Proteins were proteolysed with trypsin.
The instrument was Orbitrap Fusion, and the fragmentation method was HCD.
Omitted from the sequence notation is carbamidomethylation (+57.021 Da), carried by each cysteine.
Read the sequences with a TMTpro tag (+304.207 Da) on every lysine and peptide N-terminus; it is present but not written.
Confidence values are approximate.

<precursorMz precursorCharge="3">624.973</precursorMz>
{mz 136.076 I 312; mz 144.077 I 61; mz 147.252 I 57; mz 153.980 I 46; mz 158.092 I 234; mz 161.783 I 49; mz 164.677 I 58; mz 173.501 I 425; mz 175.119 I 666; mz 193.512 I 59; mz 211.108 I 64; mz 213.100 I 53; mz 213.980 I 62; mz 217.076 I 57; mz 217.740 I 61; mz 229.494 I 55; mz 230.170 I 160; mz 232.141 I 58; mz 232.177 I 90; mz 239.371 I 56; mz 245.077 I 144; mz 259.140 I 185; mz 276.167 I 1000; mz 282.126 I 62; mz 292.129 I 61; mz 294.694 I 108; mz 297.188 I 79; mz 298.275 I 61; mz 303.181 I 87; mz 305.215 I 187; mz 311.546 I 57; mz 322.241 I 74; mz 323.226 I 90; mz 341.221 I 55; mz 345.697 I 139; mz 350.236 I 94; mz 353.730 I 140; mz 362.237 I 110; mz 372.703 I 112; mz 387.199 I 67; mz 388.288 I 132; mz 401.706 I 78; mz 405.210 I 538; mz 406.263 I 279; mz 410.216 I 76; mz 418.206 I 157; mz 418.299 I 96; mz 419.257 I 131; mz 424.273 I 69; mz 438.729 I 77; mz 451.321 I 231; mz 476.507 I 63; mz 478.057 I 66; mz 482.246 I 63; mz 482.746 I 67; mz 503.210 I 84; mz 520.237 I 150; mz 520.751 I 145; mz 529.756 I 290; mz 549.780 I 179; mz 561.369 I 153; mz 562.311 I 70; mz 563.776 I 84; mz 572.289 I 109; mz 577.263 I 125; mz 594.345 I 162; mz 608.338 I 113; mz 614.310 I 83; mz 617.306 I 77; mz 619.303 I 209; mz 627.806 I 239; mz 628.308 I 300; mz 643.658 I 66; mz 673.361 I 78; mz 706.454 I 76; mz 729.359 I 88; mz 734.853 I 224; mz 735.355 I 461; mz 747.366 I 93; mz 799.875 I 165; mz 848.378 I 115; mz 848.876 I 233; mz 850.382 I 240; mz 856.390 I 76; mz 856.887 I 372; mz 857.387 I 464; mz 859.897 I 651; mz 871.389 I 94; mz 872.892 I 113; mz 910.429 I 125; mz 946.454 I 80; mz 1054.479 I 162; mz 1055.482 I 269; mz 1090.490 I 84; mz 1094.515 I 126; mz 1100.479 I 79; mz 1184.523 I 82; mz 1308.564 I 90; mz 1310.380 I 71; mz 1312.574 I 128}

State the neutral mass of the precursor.
1871.897 Da [(m/z − 1.00728) × 3].

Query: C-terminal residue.
Arginine (R)

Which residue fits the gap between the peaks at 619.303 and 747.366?
The spacing comes out at 128.063. That corresponds to glutamine (Q), residue mass 128.059.

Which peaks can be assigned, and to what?
175.119  y(1)
276.167  y(2)
405.210  y(3)
520.237  y(4)
619.303  y(5)
747.366  y(6)
910.429  y(7)
1054.479  y(9)
419.257  b(1)
345.697  b(3)++
410.216  b(4)++
438.729  b(5)++
482.246  b(6)++
563.776  b(7)++
627.806  b(8)++
734.853  b(10)++
158.092  y(1)-NH3
259.140  y(2)-NH3
387.199  y(3)-H2O
503.210  y(4)-NH3
729.359  y(6)-H2O
673.361  b(3)-NH3
401.706  b(4)-NH3++
946.454  b(6)-NH3
136.076  imm(Y)
305.215  cleaved tag
482.746  b(6)++ iso1
628.308  b(8)++ iso1

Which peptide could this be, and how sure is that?
1. NRDEGSYQVDETR [0.99]

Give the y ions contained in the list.
y1, y2, y3, y4, y5, y6, y7 and y9.